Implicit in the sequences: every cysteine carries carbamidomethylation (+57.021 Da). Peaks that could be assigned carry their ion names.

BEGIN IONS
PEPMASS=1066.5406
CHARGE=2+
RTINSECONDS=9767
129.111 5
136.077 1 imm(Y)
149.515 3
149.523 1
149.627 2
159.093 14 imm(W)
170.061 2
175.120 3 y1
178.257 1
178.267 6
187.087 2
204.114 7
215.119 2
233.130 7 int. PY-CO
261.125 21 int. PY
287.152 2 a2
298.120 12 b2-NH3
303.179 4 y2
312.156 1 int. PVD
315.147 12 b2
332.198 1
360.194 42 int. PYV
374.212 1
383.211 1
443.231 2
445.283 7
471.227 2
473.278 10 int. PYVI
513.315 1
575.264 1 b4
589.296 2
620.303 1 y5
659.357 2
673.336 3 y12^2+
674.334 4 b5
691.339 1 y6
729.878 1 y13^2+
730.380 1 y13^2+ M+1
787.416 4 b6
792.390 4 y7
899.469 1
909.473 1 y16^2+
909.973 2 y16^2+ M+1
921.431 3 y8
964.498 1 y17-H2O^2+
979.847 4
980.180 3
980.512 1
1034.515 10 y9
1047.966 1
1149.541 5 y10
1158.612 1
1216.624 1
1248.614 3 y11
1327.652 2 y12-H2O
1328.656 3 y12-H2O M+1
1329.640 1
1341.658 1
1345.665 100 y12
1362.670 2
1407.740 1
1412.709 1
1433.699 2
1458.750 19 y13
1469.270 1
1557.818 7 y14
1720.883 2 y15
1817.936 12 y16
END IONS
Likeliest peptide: WQPYVIPVDLETATSEQR
Match probability: 99%
Mods: none
Formula: C96H146N24O31
Intensity explained: 81%
Protein: Hypothetical conserved protein (RHE_PE00223, Q2K0L5)
Location: 15-32
Species: Rhizobium etli
Observed mass: 2131.067 Da
Residues the ladder does not order: W1-Q2, T14-E16

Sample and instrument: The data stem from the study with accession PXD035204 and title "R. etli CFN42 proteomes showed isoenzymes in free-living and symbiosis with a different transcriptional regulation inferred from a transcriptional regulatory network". Species sampled: Rhizobium etli CFN 42. The digest was prepared with trypsin. The peptide ions were fragmented by HCD; the mass spectrometer was LTQ.